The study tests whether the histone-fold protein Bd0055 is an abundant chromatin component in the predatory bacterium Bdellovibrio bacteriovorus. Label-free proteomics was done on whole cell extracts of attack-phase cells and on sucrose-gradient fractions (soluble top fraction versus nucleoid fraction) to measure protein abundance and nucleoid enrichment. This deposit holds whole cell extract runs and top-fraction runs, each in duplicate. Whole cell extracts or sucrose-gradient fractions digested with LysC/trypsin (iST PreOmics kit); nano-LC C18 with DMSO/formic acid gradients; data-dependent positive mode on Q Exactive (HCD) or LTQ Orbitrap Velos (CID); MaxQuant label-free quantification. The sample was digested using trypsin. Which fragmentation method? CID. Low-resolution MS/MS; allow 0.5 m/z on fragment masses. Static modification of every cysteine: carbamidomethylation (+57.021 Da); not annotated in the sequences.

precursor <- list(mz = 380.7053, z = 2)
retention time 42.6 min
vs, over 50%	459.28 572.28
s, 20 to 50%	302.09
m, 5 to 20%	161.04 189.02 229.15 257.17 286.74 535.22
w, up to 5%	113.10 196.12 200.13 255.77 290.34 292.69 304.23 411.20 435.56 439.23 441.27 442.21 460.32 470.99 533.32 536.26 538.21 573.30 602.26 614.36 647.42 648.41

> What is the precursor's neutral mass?
Evaluating 2 × (m/z − 1.00728) gives 759.396 Da.

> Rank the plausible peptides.
* GMLPTNK, almost certain, 98%

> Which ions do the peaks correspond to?
161.04 = a2, 189.02 = b2, 286.74 = y5^2, 302.09 = b3, 459.28 = y4, 460.32 = y4+i, 572.28 = y5, 573.30 = y5+i